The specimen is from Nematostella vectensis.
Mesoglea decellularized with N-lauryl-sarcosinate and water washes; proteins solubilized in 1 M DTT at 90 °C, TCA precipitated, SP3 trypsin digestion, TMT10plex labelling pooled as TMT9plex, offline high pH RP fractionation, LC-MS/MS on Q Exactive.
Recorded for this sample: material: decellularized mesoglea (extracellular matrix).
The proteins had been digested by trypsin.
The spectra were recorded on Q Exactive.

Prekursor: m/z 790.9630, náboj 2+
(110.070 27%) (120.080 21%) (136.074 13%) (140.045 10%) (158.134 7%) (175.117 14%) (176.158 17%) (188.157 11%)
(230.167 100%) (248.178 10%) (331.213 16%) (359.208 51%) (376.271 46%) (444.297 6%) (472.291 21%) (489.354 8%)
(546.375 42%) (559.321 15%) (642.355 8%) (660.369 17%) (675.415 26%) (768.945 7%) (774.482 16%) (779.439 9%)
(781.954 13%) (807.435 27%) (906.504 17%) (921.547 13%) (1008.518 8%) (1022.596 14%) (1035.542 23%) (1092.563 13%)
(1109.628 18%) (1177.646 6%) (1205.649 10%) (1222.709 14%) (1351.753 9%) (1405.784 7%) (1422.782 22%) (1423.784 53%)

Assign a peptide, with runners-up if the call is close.
[TMT6plex]-ELSTFVEGLK[TMT6plex] (99%)

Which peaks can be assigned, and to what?
120.080  immonium F
230.167  intact tag
331.213  a1
359.208  b1
376.271  y1
444.297  a2
472.291  b2
489.354  y2
546.375  y3
559.321  b3
642.355  b4-H2O
660.369  b4
675.415  y4
774.482  y5
779.439  a5
781.954  p-H2O 2+
807.435  b5
906.504  b6
921.547  y6
1022.596  y7
1035.542  b7
1092.563  b8
1109.628  y8
1177.646  a9
1205.649  b9
1222.709  y9

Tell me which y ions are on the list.
y1, y2, y3, y4, y5, y6, y7, y8 and y9.

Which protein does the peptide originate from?
DUF885 domain-containing protein (NEMVEDRAFT_v1g203154, A7RWF4), residues 73 to 82.

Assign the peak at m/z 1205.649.
The ion observed at m/z 1205.649 is b9. It represents the first 9 residues (ELSTFVEGL), charge 1+.